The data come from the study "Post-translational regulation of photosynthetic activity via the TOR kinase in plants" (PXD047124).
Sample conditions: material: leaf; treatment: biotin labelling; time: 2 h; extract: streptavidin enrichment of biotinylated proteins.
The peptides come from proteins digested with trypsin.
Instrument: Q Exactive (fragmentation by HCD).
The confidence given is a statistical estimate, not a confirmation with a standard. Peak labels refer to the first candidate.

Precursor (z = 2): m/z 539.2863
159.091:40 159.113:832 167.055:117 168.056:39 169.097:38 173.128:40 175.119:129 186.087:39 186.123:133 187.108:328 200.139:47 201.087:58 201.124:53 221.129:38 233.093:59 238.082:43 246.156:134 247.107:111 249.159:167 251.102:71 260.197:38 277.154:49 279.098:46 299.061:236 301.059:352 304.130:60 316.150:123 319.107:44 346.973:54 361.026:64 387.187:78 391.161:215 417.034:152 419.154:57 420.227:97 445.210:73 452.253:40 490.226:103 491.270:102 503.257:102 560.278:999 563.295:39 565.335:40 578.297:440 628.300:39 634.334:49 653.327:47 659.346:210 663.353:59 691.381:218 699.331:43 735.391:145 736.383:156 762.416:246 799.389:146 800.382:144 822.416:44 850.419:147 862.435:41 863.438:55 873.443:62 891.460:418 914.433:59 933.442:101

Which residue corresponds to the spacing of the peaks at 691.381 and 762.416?
Difference 71.035, in line with alanine (A) (residue mass 71.037).

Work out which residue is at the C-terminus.
K, that is, lysine.

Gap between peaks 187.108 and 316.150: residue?
A gap of 129.042 fits glutamate (E), residue mass 129.043.

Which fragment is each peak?
260.197 y2, 420.227 y3, 578.297 y5, 691.381 y6, 762.416 y7, 891.460 y8, 187.108 b2, 316.150 b3, 387.187 b4, 873.443 y8-18, 169.097 b2-18, 159.113 a2, 173.128 internal-IS-28, 201.087 internal-EA, 201.124 internal-IS, 319.107 internal-SAC[Carbamidomethyl]

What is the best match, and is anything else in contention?
SVEAISAC[Carbamidomethyl]LK - 0.99

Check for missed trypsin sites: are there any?
Count: 0.

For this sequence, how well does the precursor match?
The computed m/z is 539.2841; the error is therefore +4.1 ppm.